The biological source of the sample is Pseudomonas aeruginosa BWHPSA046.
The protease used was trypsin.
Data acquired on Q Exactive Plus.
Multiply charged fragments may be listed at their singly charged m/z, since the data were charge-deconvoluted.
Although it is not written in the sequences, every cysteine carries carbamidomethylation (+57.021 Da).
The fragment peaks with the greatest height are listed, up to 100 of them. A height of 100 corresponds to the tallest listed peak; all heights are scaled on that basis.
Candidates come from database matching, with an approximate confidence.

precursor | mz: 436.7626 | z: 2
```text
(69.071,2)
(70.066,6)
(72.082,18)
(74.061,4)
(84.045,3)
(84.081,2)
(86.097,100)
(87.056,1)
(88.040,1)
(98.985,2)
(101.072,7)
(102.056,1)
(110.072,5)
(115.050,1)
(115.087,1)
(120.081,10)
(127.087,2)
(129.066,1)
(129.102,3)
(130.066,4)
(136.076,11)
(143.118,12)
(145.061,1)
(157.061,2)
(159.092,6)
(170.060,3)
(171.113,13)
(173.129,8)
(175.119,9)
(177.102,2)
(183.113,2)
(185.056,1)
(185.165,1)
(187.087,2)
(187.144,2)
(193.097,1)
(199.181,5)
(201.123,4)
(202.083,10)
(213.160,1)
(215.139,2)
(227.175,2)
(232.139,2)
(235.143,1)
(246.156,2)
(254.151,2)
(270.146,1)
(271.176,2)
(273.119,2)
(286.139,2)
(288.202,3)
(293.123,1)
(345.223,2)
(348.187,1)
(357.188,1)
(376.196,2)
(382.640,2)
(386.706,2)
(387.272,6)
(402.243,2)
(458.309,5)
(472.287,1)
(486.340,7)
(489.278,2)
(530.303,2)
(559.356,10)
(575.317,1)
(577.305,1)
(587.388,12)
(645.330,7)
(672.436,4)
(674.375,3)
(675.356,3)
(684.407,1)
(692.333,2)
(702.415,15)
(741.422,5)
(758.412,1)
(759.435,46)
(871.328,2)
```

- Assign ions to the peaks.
  175.119 (y1), 288.202 (y2), 387.272 (y3), 486.340 (y4), 587.388 (y5), 702.415 (y6), 759.435 (y7), 171.113 (b2), 286.139 (b3), 271.176 (y2-17), 684.407 (y6-18), 741.422 (y7-18), 143.118 (a2), 173.129 (TV-28 internal), 183.113 (TV-18 internal), 185.165 (VI-28 internal), 201.123 (TV internal), 213.160 (VI internal), 72.082 (imm(V)), 74.061 (imm(T)), 86.097 (imm(L/I)), 88.040 (imm(D))

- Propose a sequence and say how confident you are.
  IGDTVVIR
Confidence: firm

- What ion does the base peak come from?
  The ion observed at m/z 86.097 is imm(L/I). It represents the immonium ion of leucine or isoleucine.

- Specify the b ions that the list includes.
  b2 and b3.

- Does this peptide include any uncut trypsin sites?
  No.

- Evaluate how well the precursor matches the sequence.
  Expected m/z 436.7636; deviation -2.4 ppm.